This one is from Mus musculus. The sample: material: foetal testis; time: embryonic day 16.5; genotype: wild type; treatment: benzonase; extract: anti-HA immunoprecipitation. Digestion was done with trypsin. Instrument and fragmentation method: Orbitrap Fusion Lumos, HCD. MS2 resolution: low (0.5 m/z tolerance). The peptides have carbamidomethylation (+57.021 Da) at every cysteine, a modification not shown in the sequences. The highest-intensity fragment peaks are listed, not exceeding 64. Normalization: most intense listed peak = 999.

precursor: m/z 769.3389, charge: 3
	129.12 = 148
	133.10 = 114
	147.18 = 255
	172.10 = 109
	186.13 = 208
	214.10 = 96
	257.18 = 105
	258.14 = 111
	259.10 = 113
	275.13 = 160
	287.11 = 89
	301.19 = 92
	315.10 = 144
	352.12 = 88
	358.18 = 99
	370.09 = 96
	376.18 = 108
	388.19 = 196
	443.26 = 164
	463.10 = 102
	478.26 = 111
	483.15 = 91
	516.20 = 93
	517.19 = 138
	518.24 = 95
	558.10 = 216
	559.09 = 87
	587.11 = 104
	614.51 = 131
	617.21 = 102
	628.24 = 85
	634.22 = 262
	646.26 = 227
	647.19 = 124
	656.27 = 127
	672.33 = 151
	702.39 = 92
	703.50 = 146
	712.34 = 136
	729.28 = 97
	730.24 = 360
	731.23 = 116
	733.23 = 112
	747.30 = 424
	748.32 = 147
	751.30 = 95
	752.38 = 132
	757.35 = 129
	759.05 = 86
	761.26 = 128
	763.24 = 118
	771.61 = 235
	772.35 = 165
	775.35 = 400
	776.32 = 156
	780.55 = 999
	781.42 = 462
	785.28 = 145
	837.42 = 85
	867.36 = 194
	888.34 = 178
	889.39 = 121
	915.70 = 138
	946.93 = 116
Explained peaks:
147.18 → y1 +K
275.13 → y2 +Q
388.19 → y3 +L
517.19 → y4 +E
646.26 → y5 +E
775.35 → y6 +E
888.34 → y7 +L
703.50 → y11^2
780.55 → y13^2 +PG
376.18 → b3 +CSQ
463.10 → b4 +S
634.22 → b6 +GN
747.30 → b7 +L
129.12 → y1-18
258.14 → y2-17
617.21 → b6-17
729.28 → b7-18
730.24 → b7-17
757.35 → y6-18 or b14-18^2
647.19 → y5+i
731.23 → b7-17+i
748.32 → b7+i
776.32 → y6+i
889.39 → y7+i
Call: CSQSGNLPGCQDNLEEELQK
Confidence in the match: almost certain, 99%
Calculated mass: 2304.9951 Da
Precursor error: -0.1 ppm
Cleavages seen: 12 of 19
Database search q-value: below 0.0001
From protein: Alpha-fetoprotein (Afp, P02772)
Protein positions: 380-399
Taxon: Mus musculus
Stretches of unproven order: C1-Q3, G5-N6, P8-G9, C10-N13